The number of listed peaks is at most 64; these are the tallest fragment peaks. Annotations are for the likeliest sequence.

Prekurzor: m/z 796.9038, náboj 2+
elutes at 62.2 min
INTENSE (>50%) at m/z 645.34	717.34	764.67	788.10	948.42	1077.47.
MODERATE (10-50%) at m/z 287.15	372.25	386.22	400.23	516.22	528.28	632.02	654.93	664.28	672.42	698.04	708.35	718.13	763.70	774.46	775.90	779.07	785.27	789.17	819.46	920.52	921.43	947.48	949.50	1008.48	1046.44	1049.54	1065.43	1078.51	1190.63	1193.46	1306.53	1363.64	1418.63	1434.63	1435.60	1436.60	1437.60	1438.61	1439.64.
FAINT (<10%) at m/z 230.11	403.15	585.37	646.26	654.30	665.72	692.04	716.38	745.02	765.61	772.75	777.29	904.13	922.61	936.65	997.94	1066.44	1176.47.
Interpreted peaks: 403.15 is y2 +C[Nethylmaleimide]R, 516.22 is y3 +L, 645.34 is y4 +E, 921.43 is y6 +FE, 1008.48 is y7 +S, 1065.43 is y8 +G, 1193.46 is y9 +Q, 1306.53 is y10 +L, 287.15 is b1 +[TMT6plex]-G, 400.23 is b2 +L, 528.28 is b3 +Q, 585.37 is b4 +G, 672.42 is b5 +S, 819.46 is b6 +F, 948.42 is b7 +E, 1077.47 is b8 +E, 1190.63 is b9 +L, 1418.63 is b10 +C[Nethylmaleimide], 1176.47 is y9-NH3, 654.30 is b5-H2O, 372.25 is a2, 1049.54 is a8, 788.10 is p-H2O++, 646.26 is y4 isotope, 922.61 is y6 isotope, 949.50 is b7 isotope, 1066.44 is y8 isotope, 1078.51 is b8 isotope
First choice: [TMT6plex]-GLQGSFEELC[Nethylmaleimide]R
Match probability: 99%
Runners-up: none
Formula: C66[13C]4H110N17[15N]O22S | Calculated mass: 1591.7867 Da | Precursor mass error: +4.0 ppm | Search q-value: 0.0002 | Source protein: Long-chain-fatty-acid--CoA ligase 1 (Acsl1, P41216) | Observed mass: 1591.793 Da | Order taken from the database: none

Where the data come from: Taxon: Mus musculus. The study developed a mass spectrometric method to detect selenium incorporated into proteins in place of sulfur, focusing on thermogenic adipose tissue in mice. It examined facultative selenocysteine incorporation at cysteine sites such as UCP1 C253 and the effect of dietary selenium supplementation. The digest was prepared with trypsin. Fragmentation was carried out by CID, with LTQ Orbitrap Velos as the instrument. Fragments were measured at unit resolution, so match them within 0.5 m/z.